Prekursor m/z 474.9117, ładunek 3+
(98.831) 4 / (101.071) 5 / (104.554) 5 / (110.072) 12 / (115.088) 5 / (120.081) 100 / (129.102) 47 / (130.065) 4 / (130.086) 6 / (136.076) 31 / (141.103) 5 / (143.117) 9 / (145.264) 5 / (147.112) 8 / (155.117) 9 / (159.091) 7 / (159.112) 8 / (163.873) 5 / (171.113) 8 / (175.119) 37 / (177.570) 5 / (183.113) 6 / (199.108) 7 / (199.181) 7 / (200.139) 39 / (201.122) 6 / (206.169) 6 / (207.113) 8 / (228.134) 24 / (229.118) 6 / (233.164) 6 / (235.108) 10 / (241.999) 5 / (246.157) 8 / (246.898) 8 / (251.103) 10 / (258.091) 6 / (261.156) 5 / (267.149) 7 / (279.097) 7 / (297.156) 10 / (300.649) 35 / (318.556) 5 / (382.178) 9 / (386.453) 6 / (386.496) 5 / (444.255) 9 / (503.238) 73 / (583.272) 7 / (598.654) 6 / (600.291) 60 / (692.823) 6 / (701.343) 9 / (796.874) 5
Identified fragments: y1 +R = 175.119, y2 +A = 246.157, y4 +PC[Carbamidomethyl] = 503.238, y5 +P = 600.291, y5++ = 300.649, y6 +T = 701.343, b2 +NL = 228.134, b3-H2O = 297.156, a2 = 200.139, int. TP-CO = 171.113, int. LS-H2O = 183.113, int. TP = 199.108, int. LS = 201.122, int. SF-CO = 207.113, int. SF = 235.108, int. PC[Carbamidomethyl] = 258.091, int. SFF = 382.178, immonium F = 120.081
What it could be:
1. NLSFFLTPPC[Carbamidomethyl]AR (confidence 99%)
PTMs: carbamidomethylation on C10 | Share of listed intensity explained: 61% | Bonds covered: 6 of 11 | Protein match: Signal transducer and activator of transcription 1-alpha/beta (STAT1, P42224) | Location: 483-494 | Measured neutral mass: 1421.713 Da | Order not shown by the fragments: N1-L2, S3-L6, P9-C10

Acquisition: The sample originates from Homo sapiens. Sample conditions: strain: SW1710; material: cultured cells; genotype: HDAC5 overexpression (lentiviral); health: urothelial carcinoma; medium: DMEM GlutaMAX with 10% fetal calf serum. Proteins were subjected to digestion with trypsin. Fragmentation by HCD; spectra measured on Q Exactive.